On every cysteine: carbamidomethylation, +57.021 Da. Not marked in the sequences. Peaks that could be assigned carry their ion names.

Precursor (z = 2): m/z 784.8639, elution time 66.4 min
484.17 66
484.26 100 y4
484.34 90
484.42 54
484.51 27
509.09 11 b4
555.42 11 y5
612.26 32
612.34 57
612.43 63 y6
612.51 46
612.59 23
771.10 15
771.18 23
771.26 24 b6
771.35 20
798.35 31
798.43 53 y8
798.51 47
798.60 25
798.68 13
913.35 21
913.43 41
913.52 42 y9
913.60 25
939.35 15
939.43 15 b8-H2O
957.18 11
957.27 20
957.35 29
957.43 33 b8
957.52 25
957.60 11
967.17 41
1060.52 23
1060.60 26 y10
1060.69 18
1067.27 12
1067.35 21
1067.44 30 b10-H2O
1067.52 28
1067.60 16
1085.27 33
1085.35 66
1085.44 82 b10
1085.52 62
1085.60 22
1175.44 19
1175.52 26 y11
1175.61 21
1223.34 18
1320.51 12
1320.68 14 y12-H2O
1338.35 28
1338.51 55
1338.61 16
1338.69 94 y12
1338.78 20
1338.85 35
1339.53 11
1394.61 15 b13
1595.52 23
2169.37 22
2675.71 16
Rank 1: TEYDFDGEGAPVIR 0.99
Modified residues: none
Mass error: -1.4 ppm
Backbone bonds with an ion: 9 of 13
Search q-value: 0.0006
From protein: Elongation factor Tu (tuf, Q6MU81)
Peptide ends: one end was not made by the enzyme

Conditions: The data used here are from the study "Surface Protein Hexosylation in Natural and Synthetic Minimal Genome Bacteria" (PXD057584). Species listed for the study: Mycoplasmoides genitalium G37 and Mycoplasma mycoides subsp. capri str. GM12. Sample details: strain: JCVI-Syn3A; material: membrane-enriched cell fraction; genotype: synthetic minimal genome; medium: SP4 medium with 3 mg/mL maltose; time: stationary phase; extract: trypsin/Lys-C digest, C18 cleanup. For digestion, trypsin was used. Spectra from LTQ Orbitrap Velos Pro. Fragment m/z values are accurate only to about 0.5.